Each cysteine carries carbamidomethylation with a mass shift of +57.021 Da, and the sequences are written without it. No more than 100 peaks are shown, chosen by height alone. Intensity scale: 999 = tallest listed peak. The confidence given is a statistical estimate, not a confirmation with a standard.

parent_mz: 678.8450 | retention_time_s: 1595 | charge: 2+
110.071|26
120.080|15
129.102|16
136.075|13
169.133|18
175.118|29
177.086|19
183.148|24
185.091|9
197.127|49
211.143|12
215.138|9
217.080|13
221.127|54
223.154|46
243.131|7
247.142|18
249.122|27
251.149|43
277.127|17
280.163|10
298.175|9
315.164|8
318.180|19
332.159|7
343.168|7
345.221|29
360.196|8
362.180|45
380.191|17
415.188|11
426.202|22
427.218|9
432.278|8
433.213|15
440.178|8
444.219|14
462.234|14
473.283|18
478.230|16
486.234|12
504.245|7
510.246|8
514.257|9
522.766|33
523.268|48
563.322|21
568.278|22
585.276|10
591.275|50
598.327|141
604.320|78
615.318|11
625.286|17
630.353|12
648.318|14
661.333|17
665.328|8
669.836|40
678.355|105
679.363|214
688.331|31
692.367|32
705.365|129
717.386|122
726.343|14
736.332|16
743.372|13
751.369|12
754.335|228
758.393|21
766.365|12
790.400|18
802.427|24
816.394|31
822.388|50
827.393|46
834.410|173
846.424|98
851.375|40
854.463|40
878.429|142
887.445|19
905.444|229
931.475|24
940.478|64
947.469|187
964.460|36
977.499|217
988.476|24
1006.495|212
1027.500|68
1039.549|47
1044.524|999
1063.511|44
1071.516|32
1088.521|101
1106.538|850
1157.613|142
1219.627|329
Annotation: 175.118 is y1 +R, 563.322 is y4 +LFQ, 692.367 is y5 +E, 878.429 is y7 +GE, 977.499 is y8 +V, 1106.538 is y9 +E, 1219.627 is y10 +L, 251.149 is b2 +HL, 380.191 is b3 +E, 665.328 is b6 +VGE, 433.213 is y3-NH3, 1088.521 is y9-H2O, 362.180 is b3-H2O, 223.154 is a2, 669.836 is prec-H2O++, 110.071 is imm(H), 120.080 is imm(F)
Possible sequences:
  HLEVGEELFQR - very high, 99%
Mods: none
Formula: C60H93N17O19
Share of listed intensity explained: 30%
Protein: Coatomer subunit epsilon (PPAR00522_LOCUS17891, A0A7S0VBN2)
Protein positions: 272-282
Order not fixed by the main ion series: G5-E6, L8-Q10
Looks chimeric with: VPIPTESGLDAVR/2 at m/z 677.37, with 197.127 is b2, 345.221 is y3, 630.353 is y6, 717.386 is y7, 846.424 is y8, 947.469 is y9, 1044.524 is y10, 1157.613 is y11

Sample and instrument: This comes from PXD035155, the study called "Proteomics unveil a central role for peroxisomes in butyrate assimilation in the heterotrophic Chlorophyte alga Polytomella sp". The sample originates from Polytomella sp. SAG 198.80. Conditions of this sample: strain: SAG 198.80; material: cells; medium: HAP medium with acetate (1 gC/L); time: exponential growth phase. Digestion enzyme: trypsin. Instrument of acquisition: Q Exactive HF.